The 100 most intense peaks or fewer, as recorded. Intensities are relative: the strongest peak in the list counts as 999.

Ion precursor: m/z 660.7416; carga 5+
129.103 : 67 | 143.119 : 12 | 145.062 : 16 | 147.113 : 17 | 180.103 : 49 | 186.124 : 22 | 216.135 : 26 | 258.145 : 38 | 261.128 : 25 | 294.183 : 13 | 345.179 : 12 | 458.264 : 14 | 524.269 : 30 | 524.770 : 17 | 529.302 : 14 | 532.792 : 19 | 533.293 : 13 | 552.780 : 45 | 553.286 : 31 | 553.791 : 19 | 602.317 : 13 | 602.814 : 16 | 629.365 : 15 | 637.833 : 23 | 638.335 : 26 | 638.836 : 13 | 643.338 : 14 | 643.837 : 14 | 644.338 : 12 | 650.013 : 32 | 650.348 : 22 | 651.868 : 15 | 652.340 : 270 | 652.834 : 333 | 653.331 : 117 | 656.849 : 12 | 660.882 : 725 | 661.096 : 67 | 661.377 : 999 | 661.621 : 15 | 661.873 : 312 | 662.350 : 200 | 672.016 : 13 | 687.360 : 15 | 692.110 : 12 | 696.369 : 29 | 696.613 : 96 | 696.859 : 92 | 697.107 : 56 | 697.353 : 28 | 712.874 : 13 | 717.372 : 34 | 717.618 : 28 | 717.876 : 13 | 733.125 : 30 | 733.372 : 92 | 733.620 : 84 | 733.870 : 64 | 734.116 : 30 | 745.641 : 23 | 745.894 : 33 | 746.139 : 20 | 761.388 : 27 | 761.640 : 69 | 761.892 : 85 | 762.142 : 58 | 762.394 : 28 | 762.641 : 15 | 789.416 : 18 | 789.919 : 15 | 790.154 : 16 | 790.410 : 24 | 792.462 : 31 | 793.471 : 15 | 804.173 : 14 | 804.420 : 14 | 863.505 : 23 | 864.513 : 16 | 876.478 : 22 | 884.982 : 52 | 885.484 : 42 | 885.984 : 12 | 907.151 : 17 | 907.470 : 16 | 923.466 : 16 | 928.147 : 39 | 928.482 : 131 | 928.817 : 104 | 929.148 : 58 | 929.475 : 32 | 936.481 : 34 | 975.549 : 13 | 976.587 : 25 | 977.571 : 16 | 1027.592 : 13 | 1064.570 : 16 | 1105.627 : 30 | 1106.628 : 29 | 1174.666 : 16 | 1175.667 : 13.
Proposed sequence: SGIIM(+15.99)PDTAKEKPQEGEVVAVGPGKM(+15.99)EKGER, 90%
Modified residues: oxidation on M5 and oxidation on M26
Elemental formula: C139H235N39O49S2
Backbone bonds with an ion: 8 of 30
Protein: Co-chaperonin GroES (groES, A0A8S0XB40)
Organism: Acididesulfobacillus acetoxydans
Assignments: 145.062 [b2], 258.145 [b3], 524.269 [y9²⁺], 524.770 [y9²⁺ isotope], 552.780 [y10²⁺], 553.286 [y10²⁺ isotope], 553.791 [y10²⁺ 2nd isotope], 602.317 [y11²⁺], 602.814 [y11²⁺ isotope], 637.833 [y12²⁺], 638.335 [y12²⁺ isotope], 638.836 [y12²⁺ 2nd isotope], 643.338 [y30⁵⁺], 928.147 [y26³⁺]
Probably co-isolated: SKELAGKEALFK/2 at m/z 660.88, with 147.113 [y1], 216.135 [b2], 294.183 [y2], 345.179 [b3], 458.264 [b4], 529.302 [b5], 792.462 [y7], 863.505 [y8], 976.587 [y9], 1027.592 [b10], 1105.627 [y10]

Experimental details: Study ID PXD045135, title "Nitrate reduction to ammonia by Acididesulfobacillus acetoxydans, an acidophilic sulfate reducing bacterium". Organism of origin: Acididesulfobacillus acetoxydans. Sample conditions: strain: DSM 29876; material: cells; medium: anoxic basal medium with glycerol and yeast extract; time: mid-exponential phase; treatment: sulfate as electron acceptor (20 mM sulfate). Proteins were subjected to digestion with trypsin. Instrument: Orbitrap Exploris 480; fragmentation: HCD.